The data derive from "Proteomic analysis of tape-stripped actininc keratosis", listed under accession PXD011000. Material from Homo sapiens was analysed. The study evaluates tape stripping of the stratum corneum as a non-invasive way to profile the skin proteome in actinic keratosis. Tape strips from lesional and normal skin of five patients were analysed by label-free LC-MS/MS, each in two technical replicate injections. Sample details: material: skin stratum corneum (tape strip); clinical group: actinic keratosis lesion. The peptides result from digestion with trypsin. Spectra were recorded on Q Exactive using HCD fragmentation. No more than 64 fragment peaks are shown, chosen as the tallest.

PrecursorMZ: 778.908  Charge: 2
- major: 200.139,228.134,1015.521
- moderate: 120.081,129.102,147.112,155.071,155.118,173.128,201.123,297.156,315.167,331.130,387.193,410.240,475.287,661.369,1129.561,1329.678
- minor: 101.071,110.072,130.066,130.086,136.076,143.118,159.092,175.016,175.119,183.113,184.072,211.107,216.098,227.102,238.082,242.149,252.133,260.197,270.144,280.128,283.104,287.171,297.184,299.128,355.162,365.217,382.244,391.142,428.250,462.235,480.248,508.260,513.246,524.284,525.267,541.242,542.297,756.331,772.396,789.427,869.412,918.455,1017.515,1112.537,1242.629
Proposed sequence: (+57.02)-GISLNPEQWSQLK - 0.50
What each peak is: 101.071 immonium Q; 129.102 y1-H2O; 130.086 y1-NH3; 147.112 y1; 159.092 immonium W; 173.128 IS-CO internal; 183.113 IS-H2O internal; 200.139 a2; 201.123 IS internal; 216.098 SQ internal; 227.102 PE internal; 228.134 b2; 242.149 QL internal; 260.197 y2; 287.171 a3; 297.156 b3-H2O; 315.167 b3; 355.162 PEQ internal; 410.240 b4-H2O; 428.250 b4; 475.287 y4; 508.260 y8++; 524.284 b5-H2O; 525.267 b5-NH3; 541.242 PEQW internal; 542.297 b5; 661.369 y5; 756.331 PEQWSQ internal; 772.396 y6-NH3; 789.427 y6; 1015.521 y8; 1112.537 y9-NH3; 1129.561 y9; 1329.678 y11